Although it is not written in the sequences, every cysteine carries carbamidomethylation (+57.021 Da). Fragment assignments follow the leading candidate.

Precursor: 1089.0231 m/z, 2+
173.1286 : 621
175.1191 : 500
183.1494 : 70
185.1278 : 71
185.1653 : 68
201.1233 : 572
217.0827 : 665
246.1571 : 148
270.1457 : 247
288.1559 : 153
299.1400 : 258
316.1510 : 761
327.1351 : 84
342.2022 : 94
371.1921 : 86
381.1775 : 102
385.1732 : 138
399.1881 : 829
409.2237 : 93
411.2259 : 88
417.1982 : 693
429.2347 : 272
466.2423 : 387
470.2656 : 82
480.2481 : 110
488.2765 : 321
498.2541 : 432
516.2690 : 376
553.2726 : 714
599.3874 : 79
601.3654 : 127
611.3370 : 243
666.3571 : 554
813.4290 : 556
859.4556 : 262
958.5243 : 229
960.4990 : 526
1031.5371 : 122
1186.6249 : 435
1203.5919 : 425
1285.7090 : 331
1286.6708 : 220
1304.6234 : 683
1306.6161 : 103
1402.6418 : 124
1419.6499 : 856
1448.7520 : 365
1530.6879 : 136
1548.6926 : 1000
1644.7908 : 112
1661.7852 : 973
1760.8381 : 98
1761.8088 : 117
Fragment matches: y1 at 175.1191; y2 at 246.1571; y3 at 409.2237; y4 at 466.2423; y5 at 553.2726; y6 at 666.3571; y7 at 813.4290; y8 at 960.4990; y9 at 1031.5371; y11 at 1203.5919; y12 at 1304.6234; y13 at 1419.6499; y14 at 1548.6926; y15 at 1661.7852; y16 at 1760.8381; b2 at 201.1233; b3 at 288.1559; b4 at 417.1982; b5 at 516.2690; y13-NH3 at 1402.6418; y14-H2O at 1530.6879; b3-H2O at 270.1457; b4-H2O at 399.1881; b5-H2O at 498.2541; b6-H2O at 611.3370; a2 at 173.1286; int SE at 217.0827; int SEV at 316.1510; int EVL at 342.2022; int ISEV at 429.2347
Top hit: SISEVLEDTDGAFFLSGYAR 0.99
Modified residues: none
Formula: C97H145N23O34
Calculated monoisotopic mass: 2176.0324 Da
Precursor error: -0.4 ppm
Protein's organism: Paracoccus denitrificans

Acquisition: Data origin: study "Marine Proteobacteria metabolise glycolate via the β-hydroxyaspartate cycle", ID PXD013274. Species sampled: Paracoccus denitrificans PD1222. For digestion, trypsin was used. Instrument = Q Exactive.